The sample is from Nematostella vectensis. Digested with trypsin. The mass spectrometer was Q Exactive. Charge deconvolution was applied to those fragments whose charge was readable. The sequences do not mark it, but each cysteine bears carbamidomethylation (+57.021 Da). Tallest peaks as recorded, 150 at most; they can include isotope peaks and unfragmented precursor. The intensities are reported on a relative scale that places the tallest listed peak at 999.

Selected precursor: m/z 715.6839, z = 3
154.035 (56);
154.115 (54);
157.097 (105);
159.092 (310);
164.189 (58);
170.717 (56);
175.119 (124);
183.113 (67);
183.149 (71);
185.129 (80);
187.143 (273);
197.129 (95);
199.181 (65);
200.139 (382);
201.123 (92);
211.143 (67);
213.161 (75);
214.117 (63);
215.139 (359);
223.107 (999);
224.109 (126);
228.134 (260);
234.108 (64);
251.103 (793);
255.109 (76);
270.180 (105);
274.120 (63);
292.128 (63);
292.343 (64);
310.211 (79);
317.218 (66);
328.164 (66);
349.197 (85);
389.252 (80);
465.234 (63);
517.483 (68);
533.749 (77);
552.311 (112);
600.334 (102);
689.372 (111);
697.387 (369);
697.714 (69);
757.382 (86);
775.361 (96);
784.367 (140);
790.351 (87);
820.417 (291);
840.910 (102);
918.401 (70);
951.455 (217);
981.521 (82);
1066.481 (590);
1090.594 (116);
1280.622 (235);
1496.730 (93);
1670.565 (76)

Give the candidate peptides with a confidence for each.
SYLTLASETLDMMHYLTR 99%

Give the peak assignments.
175.119 y1; 185.129 internal-LA; 187.143 internal-LT-CO; 197.129 internal-LT-H2O; 215.139 internal-LT; 223.107 a2; 224.109 a2 isotope; 251.103 b2; 389.252 y3; 465.234 b4; 533.749 y8++; 552.311 y4; 689.372 y5; 775.361 y13-H2O++; 784.367 y13++; 820.417 y6; 840.910 y14++; 951.455 y7; 1066.481 y8; 1280.622 y10

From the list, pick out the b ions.
b2 and b4.